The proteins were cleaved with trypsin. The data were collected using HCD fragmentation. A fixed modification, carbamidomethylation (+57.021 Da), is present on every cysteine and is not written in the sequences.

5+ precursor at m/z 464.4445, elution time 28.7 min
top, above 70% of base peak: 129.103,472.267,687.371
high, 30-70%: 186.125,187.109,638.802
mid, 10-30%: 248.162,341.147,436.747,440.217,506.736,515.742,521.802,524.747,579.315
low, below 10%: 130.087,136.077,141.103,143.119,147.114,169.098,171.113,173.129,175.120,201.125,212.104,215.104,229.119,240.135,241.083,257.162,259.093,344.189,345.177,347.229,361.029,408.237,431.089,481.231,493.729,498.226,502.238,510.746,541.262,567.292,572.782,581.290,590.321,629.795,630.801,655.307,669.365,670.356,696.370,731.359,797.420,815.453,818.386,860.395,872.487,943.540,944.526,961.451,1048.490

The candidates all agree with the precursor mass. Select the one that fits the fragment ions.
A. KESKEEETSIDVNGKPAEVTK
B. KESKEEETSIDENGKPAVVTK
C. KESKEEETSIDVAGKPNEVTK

C fits best. Series b and y, matched ions: 15 for A, 14 for B and 20 for C.

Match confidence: 99%
Fragment annotation:
- 687.371: y6+
- 129.103: y1-H2O+
- 472.267: y9++
- 638.802: b11++
- 186.125: internal GK
- 187.109: internal DV-CO
- 524.747: b9++
- 579.315: y11++
- 515.742: b9-H2O++
- 521.802: y10++
- 436.747: y8++
- 248.162: y2+
- 341.147: internal PNE
- 440.217: internal PNEV
- 215.104: internal DV
- 147.114: y1+
- 872.487: y8+
- 408.237: y7++
- 173.129: internal SI-CO
- 240.135: b2-H2O+
- 581.290: b10++
- 212.104: internal PN
- 201.125: internal SI
- 347.229: y3+
- 257.162: internal AGK
- 541.262: internal PNEVT
- 1048.490: b9+
- 345.177: b3+
- 130.087: y1-NH3+
- 229.119: internal ID
- 669.365: y6-H2O+
- 590.321: y5+
- 481.231: b8++
- 961.451: b8+
- 143.119: internal VA-CO
- 241.083: internal EE-H2O
- 344.189: y6++
- 171.113: internal VA
- 259.093: internal EE
- 629.795: b11-H2O++
- 731.359: b6+